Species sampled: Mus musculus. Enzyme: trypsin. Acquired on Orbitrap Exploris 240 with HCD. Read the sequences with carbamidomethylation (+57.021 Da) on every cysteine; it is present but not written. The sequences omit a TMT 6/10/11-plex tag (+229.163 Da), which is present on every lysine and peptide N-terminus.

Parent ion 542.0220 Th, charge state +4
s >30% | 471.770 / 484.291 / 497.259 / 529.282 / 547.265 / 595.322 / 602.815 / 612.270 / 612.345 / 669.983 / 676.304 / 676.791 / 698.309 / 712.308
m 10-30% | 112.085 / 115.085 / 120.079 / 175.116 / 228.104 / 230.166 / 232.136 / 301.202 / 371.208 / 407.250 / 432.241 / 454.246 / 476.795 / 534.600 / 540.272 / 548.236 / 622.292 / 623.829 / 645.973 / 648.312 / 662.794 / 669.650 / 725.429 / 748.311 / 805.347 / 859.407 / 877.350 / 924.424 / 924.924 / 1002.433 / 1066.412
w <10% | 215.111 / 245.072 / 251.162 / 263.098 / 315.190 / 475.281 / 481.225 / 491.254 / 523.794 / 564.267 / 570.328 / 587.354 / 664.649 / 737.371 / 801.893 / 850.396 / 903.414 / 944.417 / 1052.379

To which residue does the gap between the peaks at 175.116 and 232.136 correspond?
Between the peaks lies a gap of 57.020, matching glycine (G), for which the residue mass is 57.021.

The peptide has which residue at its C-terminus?
The residue is arginine (R).

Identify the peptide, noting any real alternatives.
* AMDEERFDEAIQLRGR, 99%

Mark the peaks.
m/z 175.116: y1
m/z 232.136: y2
m/z 251.162: y4++
m/z 315.190: y5++
m/z 407.250: y7++
m/z 471.770: y8++
m/z 529.282: y9++
m/z 602.815: y10++
m/z 454.246: y11+++
m/z 497.259: y12+++
m/z 540.272: y13+++
m/z 622.292: y15+++
m/z 301.202: b1
m/z 432.241: b2
m/z 547.265: b3
m/z 676.304: b4
m/z 805.347: b5
m/z 481.225: b6++
m/z 612.270: b8++
m/z 676.791: b9++
m/z 712.308: b10++
m/z 215.111: y2-NH3
m/z 371.208: y3-NH3
m/z 484.291: y4-NH3
m/z 612.345: y5-NH3
m/z 725.429: y6-NH3
m/z 924.424: y15-NH3++
m/z 944.417: b6-NH3
m/z 648.312: a4
m/z 245.072: int(DE)
m/z 263.098: int(FD)
m/z 548.236: int(ERFD)
m/z 112.085: immonium R-NH3
m/z 120.079: immonium F
m/z 230.166: whole tag
m/z 924.924: y15-NH3++ isotope

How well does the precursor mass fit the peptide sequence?
The theoretical value, m/z 542.0297, yields a relative error of -14.3 ppm.